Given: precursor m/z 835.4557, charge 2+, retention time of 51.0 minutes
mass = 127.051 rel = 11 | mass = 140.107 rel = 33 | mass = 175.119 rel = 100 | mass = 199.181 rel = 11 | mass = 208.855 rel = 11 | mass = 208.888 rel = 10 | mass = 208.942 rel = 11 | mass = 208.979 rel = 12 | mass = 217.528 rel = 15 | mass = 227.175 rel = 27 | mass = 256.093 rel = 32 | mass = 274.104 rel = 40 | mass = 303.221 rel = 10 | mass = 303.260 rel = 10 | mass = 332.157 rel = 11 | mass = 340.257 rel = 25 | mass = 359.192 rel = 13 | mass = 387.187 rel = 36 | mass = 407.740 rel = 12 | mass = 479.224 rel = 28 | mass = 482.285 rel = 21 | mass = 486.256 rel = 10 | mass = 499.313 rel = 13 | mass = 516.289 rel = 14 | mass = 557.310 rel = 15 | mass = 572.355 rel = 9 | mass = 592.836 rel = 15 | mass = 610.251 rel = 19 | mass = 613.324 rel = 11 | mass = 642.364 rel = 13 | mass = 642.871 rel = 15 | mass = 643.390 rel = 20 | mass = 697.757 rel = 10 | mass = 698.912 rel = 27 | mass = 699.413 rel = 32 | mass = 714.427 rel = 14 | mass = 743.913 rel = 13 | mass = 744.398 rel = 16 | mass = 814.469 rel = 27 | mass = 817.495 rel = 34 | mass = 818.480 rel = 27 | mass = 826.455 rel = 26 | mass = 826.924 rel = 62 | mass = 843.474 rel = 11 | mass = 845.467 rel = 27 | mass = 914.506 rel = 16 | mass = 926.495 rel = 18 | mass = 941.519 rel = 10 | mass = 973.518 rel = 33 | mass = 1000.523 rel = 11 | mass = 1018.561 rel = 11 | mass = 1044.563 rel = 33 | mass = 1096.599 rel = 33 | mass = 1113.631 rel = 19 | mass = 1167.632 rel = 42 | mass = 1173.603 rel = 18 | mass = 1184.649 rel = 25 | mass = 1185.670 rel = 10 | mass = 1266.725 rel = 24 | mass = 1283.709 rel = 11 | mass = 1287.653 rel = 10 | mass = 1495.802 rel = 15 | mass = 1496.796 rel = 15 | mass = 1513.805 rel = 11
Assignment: GSEIVAGLEK(+56.03)MPARR
Posterior probability: 90%
Elemental formula: C71H124N22O22S
Protein match: Progranulin (GRN, P28799)
Position in protein: 419-433
Organism: Homo sapiens
Measured neutral mass: 1668.897 Da
Residues the ladder does not order: G1-E3, G7-E9, K10-M11, P12-R14
Matched peaks:
175.119 → y1
1167.632 → y10-NH3
274.104 → b3
387.187 → b4
1096.599 → y9-NH3
699.413 → y12(2+) 13C
256.093 → b3-H2O
814.469 → y6
698.912 → y12(2+)
826.455 → precursor-H2O(2+)
1184.649 → y10
482.285 → y4-NH3
1113.631 → y9
926.495 → y7-NH3
592.836 → y10(2+)
642.871 → y11(2+) 13C
1496.796 → b14 13C
1495.802 → b14
557.310 → y9(2+)
359.192 → a4
642.364 → y11(2+)
499.313 → y4
1283.709 → y11
613.324 → y5-NH3
127.051 → b2-H2O
486.256 → b5

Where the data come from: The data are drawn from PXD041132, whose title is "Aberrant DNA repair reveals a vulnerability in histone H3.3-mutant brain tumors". Sample from Homo sapiens. The peptides come from proteins digested with trypsin. Spectra were acquired by HCD fragmentation; the instrument was Q Exactive HF.